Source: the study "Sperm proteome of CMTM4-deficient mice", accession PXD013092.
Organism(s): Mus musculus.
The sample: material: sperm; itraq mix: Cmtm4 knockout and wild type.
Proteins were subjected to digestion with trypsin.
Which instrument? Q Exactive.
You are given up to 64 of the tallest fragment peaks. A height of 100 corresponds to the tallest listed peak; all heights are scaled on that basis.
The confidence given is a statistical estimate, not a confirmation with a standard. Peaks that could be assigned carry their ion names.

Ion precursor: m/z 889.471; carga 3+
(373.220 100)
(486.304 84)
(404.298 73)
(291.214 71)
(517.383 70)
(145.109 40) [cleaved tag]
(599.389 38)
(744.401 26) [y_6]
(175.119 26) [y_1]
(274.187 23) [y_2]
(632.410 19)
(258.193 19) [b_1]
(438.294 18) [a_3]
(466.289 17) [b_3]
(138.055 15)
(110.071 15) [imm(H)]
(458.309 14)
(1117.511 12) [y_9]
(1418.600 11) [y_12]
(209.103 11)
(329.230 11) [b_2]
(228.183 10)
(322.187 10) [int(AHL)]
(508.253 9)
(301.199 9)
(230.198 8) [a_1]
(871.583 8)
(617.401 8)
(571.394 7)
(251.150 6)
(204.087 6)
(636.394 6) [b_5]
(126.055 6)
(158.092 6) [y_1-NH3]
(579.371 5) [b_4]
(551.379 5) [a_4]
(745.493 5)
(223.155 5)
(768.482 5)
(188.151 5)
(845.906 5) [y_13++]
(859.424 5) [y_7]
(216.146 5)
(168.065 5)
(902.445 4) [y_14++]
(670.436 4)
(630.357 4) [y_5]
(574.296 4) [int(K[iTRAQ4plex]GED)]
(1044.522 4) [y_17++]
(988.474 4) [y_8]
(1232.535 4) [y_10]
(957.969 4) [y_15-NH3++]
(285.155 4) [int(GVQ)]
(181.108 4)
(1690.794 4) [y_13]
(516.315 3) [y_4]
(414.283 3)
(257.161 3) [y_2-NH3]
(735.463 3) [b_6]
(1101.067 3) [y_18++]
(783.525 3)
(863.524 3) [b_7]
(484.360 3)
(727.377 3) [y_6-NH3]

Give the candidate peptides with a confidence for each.
1) [iTRAQ4plex]-LAHLGVQIK[iTRAQ4plex]GEDEEDNNLEVR (prob. 99%)

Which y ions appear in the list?
y1, y2, y4, y5, y6, y7, y8, y9, y10, y12, y13, y14, y17 and y18.